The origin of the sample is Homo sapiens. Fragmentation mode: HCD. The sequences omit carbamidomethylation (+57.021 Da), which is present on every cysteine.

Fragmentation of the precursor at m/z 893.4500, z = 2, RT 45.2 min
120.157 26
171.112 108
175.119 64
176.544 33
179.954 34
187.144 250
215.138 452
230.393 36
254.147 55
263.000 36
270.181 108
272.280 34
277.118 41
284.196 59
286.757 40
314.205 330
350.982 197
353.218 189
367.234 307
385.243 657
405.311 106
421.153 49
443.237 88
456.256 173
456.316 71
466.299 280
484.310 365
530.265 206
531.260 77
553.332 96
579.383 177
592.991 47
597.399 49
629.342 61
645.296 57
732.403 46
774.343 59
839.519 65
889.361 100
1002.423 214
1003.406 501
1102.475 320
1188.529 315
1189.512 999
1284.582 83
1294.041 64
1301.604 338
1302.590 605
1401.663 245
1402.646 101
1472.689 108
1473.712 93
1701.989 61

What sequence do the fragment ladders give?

Precursor record: m/z 893.4500 | charge 2+ | neutral mass 1784.885 Da.

Series: y; read from: C-terminus; start: water plus a proton (19.018):
y1 175.119: +156.101 = R
y 443.237: +268.118 = a mass that would fit H + M
y 530.265: +87.028 = S
y 645.296: +115.031 = D
y 774.343: +129.047 = a gap consistent with E
y 889.361: +115.018 = D
y 1003.406: +114.045 = N
y 1102.475: +99.069 = V
y 1189.512: +87.037 = S
y 1302.590: +113.078 = L/I
y 1401.663: +99.073 = V
y 1472.689: +71.026 = A
Interval from the last y ion to the full peptide (MH+): 313.20 = an unresolved gap

With a proton (1.007) as the starting point, the b ladder from the N-terminus reads:
b2 215.138: +214.131 = a mass that would fit L/I + T
b3 314.205: +99.067 = V
b4 385.243: +71.038 = A
b5 484.310: +99.067 = V
b6 597.399: +113.089 = L/I

Putting the steps together: <214.131>VAVLSVND<129.047>DS<268.118>R. This is not a full sequence. Read L as L or I.

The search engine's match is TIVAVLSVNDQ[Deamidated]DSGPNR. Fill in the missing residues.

TI accounts for the 214.131 gap (calc. 214.132).
Q[Deamidated] accounts for the 129.047 gap (calc. 129.043).
GPN accounts for the 268.118 gap (calc. 268.117).
The whole peptide comes to 1784.890 Da, against 1784.885 measured.

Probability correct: 0.99
Fragment annotation: 171.11 int(VA), 175.12 y1, 187.14 a2, 215.14 b2, 270.18 int(VAV), 284.20 int(IVA), 314.21 b3, 367.23 b4-H2O, 385.24 b4, 443.24 y4, 456.32 a5, 466.30 b5-H2O, 484.31 b5, 530.27 y5, 579.38 b6-H2O, 597.40 b6, 645.30 y6, 774.34 y7, 889.36 y8, 1003.41 y9, 1102.48 y10, 1189.51 y11, 1284.58 y12-H2O, 1302.59 y12, 1401.66 y13, 1472.69 y14